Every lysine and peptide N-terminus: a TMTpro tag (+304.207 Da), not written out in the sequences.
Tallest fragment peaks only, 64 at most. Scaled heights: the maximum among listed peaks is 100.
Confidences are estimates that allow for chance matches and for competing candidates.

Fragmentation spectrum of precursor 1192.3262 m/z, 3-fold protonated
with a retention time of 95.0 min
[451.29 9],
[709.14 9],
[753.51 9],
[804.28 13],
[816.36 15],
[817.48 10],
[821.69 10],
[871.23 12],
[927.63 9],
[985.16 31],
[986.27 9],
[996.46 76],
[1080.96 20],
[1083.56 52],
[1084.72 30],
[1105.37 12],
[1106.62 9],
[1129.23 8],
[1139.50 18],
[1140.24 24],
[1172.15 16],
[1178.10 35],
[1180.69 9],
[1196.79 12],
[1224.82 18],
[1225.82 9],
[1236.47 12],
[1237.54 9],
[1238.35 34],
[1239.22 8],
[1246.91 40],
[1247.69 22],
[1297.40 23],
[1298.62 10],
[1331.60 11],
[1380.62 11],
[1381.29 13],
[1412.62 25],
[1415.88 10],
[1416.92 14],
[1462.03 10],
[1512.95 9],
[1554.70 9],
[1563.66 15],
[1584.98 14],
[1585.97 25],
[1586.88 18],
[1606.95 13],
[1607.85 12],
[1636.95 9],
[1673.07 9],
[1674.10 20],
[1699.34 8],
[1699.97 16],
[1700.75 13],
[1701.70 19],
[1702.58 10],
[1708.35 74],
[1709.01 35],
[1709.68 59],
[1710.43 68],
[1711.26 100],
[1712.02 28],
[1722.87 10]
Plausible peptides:
- TFTVTEKPEVIDASELTPAVTTYK with a sodium ion in place of a proton (+21.982 Da); the site is not settled, probability 90%
Protein's organism: Streptococcus sp.; Observed mass: 3573.957 Da
Explained peaks:
451.29 y1
753.51 b4
804.28 y12++
816.36 y4
817.48 y4 iso1
821.69 b9++
871.23 b10++
927.63 b11++
985.16 b12++
1080.96 y17++
1083.56 y7
1084.72 y7 iso1
1139.50 b15++
1246.91 b17++
1380.62 b20++
1415.88 b7
1512.95 b8
1606.95 y12
1607.85 y12 iso1

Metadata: The sample derives from Mus musculus. Cell lysates immunoprecipitated with anti-RNAPII (8WG16) or IgG, on-bead trypsin/LysC digestion, TMTpro labelling, pooled, high-pH reversed-phase fractionation into 4 fractions plus unfractionated; nanoAcquity LC on Orbitrap Fusion Lumos. Conditions of this sample: strain: E14 embryonic stem cells, DPY30-mAID; material: cells; extract: immunoprecipitate; mixed conditions: vehicle (DMSO) 0 h and auxin 8 h; anti-RNA polymerase II and IgG control pull-downs. Protein digestion was performed with trypsin. Fragmentation was carried out by CID, with Orbitrap Fusion Lumos as the instrument. Fragments were measured at unit resolution, so match them within 0.5 m/z.